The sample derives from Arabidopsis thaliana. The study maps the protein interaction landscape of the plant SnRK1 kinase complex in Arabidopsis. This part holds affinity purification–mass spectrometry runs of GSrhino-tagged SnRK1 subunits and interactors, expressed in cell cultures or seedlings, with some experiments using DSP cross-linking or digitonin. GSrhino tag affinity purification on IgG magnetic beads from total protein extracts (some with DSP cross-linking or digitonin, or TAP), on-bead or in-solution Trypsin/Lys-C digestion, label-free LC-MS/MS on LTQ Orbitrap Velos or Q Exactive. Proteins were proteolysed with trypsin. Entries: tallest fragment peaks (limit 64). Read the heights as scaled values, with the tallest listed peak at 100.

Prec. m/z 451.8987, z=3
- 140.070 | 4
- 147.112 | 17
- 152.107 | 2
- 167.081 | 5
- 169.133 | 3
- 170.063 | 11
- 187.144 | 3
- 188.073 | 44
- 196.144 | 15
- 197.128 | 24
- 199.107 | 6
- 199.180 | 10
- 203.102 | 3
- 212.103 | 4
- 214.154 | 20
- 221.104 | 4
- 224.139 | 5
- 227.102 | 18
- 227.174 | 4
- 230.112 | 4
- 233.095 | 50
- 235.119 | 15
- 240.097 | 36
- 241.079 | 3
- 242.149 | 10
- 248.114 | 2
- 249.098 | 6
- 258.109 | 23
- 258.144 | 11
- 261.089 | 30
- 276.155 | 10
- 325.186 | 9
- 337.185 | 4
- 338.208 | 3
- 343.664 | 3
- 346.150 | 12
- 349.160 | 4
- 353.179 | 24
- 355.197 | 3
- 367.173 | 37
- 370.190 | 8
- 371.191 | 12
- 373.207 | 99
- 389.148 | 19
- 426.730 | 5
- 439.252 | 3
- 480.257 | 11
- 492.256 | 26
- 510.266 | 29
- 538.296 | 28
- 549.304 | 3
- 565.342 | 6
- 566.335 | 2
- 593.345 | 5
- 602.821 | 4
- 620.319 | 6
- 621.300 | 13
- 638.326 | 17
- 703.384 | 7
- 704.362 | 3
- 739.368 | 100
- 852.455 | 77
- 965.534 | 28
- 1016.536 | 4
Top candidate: MEQLLTQHPEK (99%)
Modifications: none | Mass error: -1.2 ppm | Matched intensity: 81% | Bonds covered: 9 of 10 | Protein match: Alpha,alpha-trehalose-phosphate synthase [UDP-forming] 5 (TPS5, O23617) | Protein positions: 356-366 | Taxon: Arabidopsis thaliana | Measured neutral mass: 1352.674 Da | Peptide ends: one end was not made by the enzyme | Residues whose order the peaks leave open: M1-E2
Fragment assignments: 147.112 (y1), 276.155 (y2), 373.207 (y3), 510.266 (y4), 638.326 (y5), 739.368 (y6), 370.190 (y6++), 852.455 (y7), 426.730 (y7++), 965.534 (y8), 261.089 (b2), 389.148 (b3), 258.144 (y2-H2O), 355.197 (y3-H2O), 492.256 (y4-H2O), 620.319 (y5-H2O), 621.300 (y5-NH3), 538.296 (y9-H2O++), 602.821 (y10-H2O++), 233.095 (a2), 199.107 (int PE-CO), 199.180 (int LL-CO), 212.103 (int TQ-H2O), 214.154 (int QL-CO), 227.102 (int PE), 227.174 (int LL), 230.112 (int TQ), 235.119 (int HP), 240.097 (int EQ-H2O), 242.149 (int QL), 258.109 (int EQ), 349.160 (int TQH-H2O), 353.179 (int EQL-H2O), 367.173 (int TQH), 371.191 (int EQL), 480.257 (int LTQH)